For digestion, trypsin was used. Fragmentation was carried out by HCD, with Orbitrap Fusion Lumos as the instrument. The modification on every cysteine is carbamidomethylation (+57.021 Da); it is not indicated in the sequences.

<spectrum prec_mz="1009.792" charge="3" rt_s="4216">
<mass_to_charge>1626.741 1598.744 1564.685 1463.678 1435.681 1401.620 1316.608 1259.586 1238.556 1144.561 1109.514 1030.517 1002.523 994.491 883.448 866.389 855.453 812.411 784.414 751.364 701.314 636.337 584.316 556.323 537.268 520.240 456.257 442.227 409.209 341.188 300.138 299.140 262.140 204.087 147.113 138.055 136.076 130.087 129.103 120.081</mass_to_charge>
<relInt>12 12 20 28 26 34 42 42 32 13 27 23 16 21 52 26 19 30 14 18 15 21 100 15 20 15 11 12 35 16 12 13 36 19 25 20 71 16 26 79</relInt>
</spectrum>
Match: ERGLQPMAFNDGFYYEDKDDVQFDK
Probability correct: 0.95
Calculated mass: 3026.3393 Da
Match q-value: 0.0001
Neutral mass: 3026.354 Da
Identified fragments: imm(F) 120.08; y1-18 129.10; y1-17 130.09; imm(Y) 136.08; y1 147.11; y2 262.14; internal PMA 300.14; b6^2+ 341.19; y3 409.21; b8^2+ 442.23; b4 456.26; y4-17 520.24; y4 537.27; a5 556.32; b5 584.32; y5 636.34; y11^2+ 701.31; y6 751.36; a7 784.41; b7 812.41; a8 855.45; y7 866.39; b8 883.45; y8 994.49; a9 1002.52; b9 1030.52; y9 1109.51; b10 1144.56; y10 1238.56; b11 1259.59; b12 1316.61; y11 1401.62; a13 1435.68; b13 1463.68; y12 1564.69; a14 1598.74; b14 1626.74